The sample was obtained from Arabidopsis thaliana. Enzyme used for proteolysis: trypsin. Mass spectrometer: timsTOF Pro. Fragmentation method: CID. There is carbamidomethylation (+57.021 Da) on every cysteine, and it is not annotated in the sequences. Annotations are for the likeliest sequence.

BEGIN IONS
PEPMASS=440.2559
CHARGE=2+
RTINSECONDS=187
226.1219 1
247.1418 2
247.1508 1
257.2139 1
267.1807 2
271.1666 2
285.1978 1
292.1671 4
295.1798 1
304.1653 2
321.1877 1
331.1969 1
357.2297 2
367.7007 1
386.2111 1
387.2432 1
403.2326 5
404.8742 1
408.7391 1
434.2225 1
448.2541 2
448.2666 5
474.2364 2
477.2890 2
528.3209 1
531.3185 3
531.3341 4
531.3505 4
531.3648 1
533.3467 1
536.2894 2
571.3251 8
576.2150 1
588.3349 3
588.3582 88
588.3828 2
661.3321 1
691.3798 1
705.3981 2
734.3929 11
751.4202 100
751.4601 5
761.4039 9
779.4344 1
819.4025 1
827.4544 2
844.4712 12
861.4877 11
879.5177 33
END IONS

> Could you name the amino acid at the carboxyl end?
R, that is, arginine.

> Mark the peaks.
{"292.1671": "b2", "304.1653": "y2", "321.1877": "a3", "367.7007": "y6-NH3++", "386.2111": "y3-NH3", "403.2326": "y3", "477.2890": "b4", "531.3185": "y4", "571.3251": "y5-NH3", "588.3349": "y5", "705.3981": "b6", "734.3929": "y6-NH3", "751.4202": "y6"}

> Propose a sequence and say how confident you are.
KYGKVER [0.99]

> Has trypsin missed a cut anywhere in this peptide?
2 found, after K1 and K4.

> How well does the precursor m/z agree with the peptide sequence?
Theoretical m/z 440.2560; mass error -0.2 ppm.

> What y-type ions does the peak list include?
y2, y3, y4, y5 and y6.

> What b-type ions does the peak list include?
b2, b4 and b6.